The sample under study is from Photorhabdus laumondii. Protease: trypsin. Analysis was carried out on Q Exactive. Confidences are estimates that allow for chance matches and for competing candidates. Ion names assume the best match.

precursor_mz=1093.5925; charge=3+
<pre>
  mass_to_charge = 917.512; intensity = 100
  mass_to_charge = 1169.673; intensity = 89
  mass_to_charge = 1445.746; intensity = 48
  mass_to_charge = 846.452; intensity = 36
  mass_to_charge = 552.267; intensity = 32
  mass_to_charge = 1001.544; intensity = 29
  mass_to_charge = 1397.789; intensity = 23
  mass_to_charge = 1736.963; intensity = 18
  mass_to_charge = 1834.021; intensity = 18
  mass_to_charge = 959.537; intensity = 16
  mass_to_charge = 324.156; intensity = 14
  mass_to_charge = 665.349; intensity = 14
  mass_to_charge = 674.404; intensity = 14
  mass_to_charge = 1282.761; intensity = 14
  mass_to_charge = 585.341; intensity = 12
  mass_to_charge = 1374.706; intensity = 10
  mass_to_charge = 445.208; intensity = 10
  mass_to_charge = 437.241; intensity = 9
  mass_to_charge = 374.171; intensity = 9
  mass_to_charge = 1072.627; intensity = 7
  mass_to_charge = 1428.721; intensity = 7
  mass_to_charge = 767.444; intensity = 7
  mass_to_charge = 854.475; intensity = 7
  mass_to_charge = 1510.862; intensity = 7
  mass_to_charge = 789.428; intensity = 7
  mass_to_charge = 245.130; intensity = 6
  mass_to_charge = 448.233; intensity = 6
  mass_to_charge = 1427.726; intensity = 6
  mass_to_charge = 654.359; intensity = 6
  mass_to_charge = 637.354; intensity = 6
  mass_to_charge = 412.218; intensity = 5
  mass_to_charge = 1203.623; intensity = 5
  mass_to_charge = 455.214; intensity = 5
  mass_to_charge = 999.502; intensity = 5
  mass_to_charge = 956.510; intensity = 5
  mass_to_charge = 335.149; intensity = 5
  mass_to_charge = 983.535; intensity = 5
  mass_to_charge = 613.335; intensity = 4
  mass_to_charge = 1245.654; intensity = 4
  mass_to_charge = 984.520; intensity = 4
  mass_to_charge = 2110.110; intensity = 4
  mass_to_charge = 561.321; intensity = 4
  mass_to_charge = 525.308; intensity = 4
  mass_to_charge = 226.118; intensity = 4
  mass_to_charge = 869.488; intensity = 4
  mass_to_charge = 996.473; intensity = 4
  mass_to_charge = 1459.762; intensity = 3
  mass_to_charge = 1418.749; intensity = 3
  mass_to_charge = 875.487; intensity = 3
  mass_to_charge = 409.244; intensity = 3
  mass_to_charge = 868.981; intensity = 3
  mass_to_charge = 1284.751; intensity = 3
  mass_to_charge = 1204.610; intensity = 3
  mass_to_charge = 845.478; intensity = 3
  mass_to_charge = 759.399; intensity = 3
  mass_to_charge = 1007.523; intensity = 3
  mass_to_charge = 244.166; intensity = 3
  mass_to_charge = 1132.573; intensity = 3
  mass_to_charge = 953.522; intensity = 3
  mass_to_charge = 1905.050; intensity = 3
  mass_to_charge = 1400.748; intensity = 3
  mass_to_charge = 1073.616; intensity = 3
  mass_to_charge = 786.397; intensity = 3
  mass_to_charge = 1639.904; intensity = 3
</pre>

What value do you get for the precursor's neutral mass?
3277.756 Da, obtained as 3 × (m/z − 1.00728).

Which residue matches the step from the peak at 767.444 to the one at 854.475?
The match is serine (S): gap 87.031, residue mass 87.032.

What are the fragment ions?
335.149 (y2), 448.233 (y3), 561.321 (y4), 674.404 (y5), 789.428 (y6), 846.452 (y7), 959.537 (y8), 1072.627 (y9), 1169.673 (y10), 585.341 (y10++), 1282.761 (y11), 1397.789 (y12), 1510.862 (y13), 1736.963 (y15), 868.981 (y15++), 1834.021 (y16), 917.512 (y16++), 1905.050 (y17), 654.359 (b6), 767.444 (b7), 854.475 (b8), 1001.544 (b9), 1245.654 (b11), 1374.706 (b12), 1445.746 (b13), 2110.110 (b19), 226.118 (b2-NH3), 983.535 (b9-H2O), 984.520 (b9-NH3), 1427.726 (b13-H2O), 1428.721 (b13-NH3), 245.130 (int. FP), 324.156 (int. PPE), 374.171 (int. PFE), 412.218 (int. PTNV), 437.241 (int. PPEI), 445.208 (int. PFEA), 455.214 (int. PEID), 525.308 (int. PTNVL), 552.267 (int. PPEID), 665.349 (int. PPEIDL), 869.488 (y15++ isotope), 1073.616 (y9 isotope)

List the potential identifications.
- NKPTNVLSFPFEAPPEIDLPLLGDLIIC[Carbamidomethyl]R | 0.99